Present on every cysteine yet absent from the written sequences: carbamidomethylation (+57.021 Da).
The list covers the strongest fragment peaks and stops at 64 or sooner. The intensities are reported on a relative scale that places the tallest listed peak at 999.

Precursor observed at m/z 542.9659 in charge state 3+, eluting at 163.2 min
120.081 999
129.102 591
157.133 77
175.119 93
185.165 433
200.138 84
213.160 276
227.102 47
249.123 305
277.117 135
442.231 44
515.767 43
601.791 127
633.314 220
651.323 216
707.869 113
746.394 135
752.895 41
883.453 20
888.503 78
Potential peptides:
#1 VLIVGDFHIAQCVR (confidence 99%)
Modifications: only the fixed ones; Calculated mass: 1625.8712 Da; Share of listed intensity explained: 67%; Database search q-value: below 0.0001; Source protein: Glycosyl transferase (PP_1786, Q88LZ0); Residues: 384-397; Protein's organism: Pseudomonas putida; Precursor neutral mass: 1625.876 Da
Explained peaks: Imm-F 120.081 | a2 185.165 | b2 213.160 | y5 633.314 | y11^2+ 651.323 | y6 746.394 | y10^2+ 601.791 | y12^2+ 707.869 | y1 175.119 | y7^2+ 442.231 | y8^2+ 515.767 | y7 883.453

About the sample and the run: Origin (species): Pseudomonas putida KT2440. Recorded for this sample: strain: PaW85 (KT2440 isogenic); material: whole cells; genotype: wild type; medium: M9 glucose + casamino acids; time: mid-log phase. Digest: trypsin. The instrument was LTQ Orbitrap XL.